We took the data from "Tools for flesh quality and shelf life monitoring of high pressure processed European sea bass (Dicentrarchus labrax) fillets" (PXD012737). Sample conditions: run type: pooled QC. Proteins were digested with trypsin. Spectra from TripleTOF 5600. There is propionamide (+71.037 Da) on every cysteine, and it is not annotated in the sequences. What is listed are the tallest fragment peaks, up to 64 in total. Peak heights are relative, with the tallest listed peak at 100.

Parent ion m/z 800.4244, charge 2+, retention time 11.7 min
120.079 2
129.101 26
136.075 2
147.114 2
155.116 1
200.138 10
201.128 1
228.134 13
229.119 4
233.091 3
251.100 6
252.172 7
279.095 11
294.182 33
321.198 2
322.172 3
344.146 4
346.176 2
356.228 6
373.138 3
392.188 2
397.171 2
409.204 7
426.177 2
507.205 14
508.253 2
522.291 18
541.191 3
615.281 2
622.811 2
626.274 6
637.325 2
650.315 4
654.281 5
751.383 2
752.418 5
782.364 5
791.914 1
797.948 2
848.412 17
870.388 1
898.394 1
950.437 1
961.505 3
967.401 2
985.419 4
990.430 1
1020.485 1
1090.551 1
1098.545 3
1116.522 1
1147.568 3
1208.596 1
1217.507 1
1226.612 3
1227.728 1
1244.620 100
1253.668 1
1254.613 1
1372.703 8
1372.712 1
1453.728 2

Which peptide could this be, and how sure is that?
NLKPGELPTCESLK
Confidence: 0.99

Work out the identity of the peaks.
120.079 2 ?
129.101 26 y1-H2O
136.075 2 ?
147.114 2 y1
155.116 1 ?
200.138 10 a2
201.128 1 ?
228.134 13 b2
229.119 4 ?
233.091 3 ?
251.100 6 ?
252.172 7 ?
279.095 11 ?
294.182 33 ?
321.198 2 ?
322.172 3 ?
344.146 4 ?
346.176 2 ?
356.228 6 b3
373.138 3 ?
392.188 2 ?
397.171 2 ?
409.204 7 ?
426.177 2 ?
507.205 14 ?
508.253 2 ?
522.291 18 ?
541.191 3 ?
615.281 2 ?
622.811 2 y11²⁺
626.274 6 ?
637.325 2 ?
650.315 4 y5
654.281 5 ?
751.383 2 ?
752.418 5 b7
782.364 5 ?
791.914 1 p-NH3²⁺
797.948 2 ?
848.412 17 y7
870.388 1 ?
898.394 1 ?
950.437 1 ?
961.505 3 y8
967.401 2 ?
985.419 4 ?
990.430 1 ?
1020.485 1 ?
1090.551 1 y9
1098.545 3 ?
1116.522 1 ?
1147.568 3 y10
1208.596 1 ?
1217.507 1 ?
1226.612 3 y11-H2O
1227.728 1 ?
1244.620 100 y11
1253.668 1 ?
1254.613 1 ?
1372.703 8 ?
1372.712 1 y12
1453.728 2 b13

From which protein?
Phosphoglycerate mutase (pgam2, A0A8P4GI10), residues 145 to 158.

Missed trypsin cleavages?
No site was missed.

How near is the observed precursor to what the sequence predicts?
We calculate m/z 800.4242, so the error is +0.3 ppm.